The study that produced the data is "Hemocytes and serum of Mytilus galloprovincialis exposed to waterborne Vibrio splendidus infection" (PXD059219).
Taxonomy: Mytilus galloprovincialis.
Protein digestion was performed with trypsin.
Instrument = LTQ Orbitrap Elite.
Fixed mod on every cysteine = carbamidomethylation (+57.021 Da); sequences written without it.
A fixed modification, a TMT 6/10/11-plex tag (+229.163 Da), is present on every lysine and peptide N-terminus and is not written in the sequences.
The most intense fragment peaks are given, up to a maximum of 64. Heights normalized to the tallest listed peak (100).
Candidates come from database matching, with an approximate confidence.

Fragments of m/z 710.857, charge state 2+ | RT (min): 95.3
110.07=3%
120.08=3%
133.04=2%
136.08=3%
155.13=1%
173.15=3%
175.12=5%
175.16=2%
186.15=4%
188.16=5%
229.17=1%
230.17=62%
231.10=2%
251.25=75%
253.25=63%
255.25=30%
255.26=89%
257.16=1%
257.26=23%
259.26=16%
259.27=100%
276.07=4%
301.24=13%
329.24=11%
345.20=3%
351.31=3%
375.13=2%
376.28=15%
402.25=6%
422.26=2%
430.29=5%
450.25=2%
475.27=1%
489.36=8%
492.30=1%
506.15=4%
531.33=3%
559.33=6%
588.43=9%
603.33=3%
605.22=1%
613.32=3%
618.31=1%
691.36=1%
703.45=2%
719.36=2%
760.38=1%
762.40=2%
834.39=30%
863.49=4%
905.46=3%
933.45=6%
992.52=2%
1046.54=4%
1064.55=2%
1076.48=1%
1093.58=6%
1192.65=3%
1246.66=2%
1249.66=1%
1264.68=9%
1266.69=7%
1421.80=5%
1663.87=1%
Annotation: 175.12 = y1; 402.25 = y4; 450.25 = b2; 613.32 = b3; 760.38 = b4; 1076.48 = b8; 257.16 = y2-NH3; 422.26 = a2; 120.08 = imm. F; 136.08 = imm. Y; 230.17 = intact tag
Likeliest peptide: GYYFSGDGAVR, probability 90%
Elemental formula: C62[13C]4H94N15[15N]O19
Calculated monoisotopic mass: 1419.6986 Da
Cleavages seen: 6 of 10
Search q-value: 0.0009
Organism: Mytilus galloprovincialis
Residues whose order the peaks leave open: G1-Y2, S5-D7, A9-V10
Probable second peptide in the scan: VTECDVLK (2+), giving 376.28 = y1; 430.29 = b2; 489.36 = y2; 559.33 = b3; 588.43 = y3; 703.45 = y4; 719.36 = b4; 834.39 = b5; 863.49 = y5; 933.45 = b6; 992.52 = y6; 1046.54 = b7; 1093.58 = y7